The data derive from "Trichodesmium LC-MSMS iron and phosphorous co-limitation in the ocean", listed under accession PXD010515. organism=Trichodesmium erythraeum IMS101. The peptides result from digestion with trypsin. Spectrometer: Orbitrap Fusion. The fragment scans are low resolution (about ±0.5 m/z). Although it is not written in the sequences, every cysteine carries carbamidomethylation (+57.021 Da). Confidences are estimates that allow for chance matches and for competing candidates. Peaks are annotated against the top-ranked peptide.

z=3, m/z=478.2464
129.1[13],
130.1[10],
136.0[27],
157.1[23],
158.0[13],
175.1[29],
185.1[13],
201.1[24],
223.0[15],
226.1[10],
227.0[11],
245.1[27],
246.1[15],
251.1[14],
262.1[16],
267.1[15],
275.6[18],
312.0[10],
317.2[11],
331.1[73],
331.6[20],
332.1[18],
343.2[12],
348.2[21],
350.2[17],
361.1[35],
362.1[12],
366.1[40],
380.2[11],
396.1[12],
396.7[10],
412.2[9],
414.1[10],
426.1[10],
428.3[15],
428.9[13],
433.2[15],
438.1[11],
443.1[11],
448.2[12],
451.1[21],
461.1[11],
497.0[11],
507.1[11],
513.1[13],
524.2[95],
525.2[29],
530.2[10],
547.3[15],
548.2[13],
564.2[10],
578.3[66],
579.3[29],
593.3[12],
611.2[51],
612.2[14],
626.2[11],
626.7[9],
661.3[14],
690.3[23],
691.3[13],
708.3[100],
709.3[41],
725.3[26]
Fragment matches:
175.1,y1+
262.1,y2+
361.1,y3+
524.2,y4+
611.2,y5+
708.3,y6+
428.3,y7++
366.1,b3+
578.3,b5+
725.3,b6+
157.1,y1-H2O+
245.1,y2-NH3+
343.2,y3-H2O+
593.3,y5-H2O+
136.0,imm. Y
362.1,y3+ isotope
525.2,y4+ isotope
579.3,b5+ isotope
612.2,y5+ isotope
709.3,y6+ isotope
Assignment: VEHLVM[+15.9949]PSYVSR [0.99]
Molecular formula: C63H101N17O19S; Mass error: -0.5 ppm; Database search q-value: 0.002; From protein: Capsular polysaccharide biosynthesis protein-like (Tery_3098, Q10ZU1); Observed mass: 1431.717 Da; Stretches of unproven order: V1-H3, L4-V5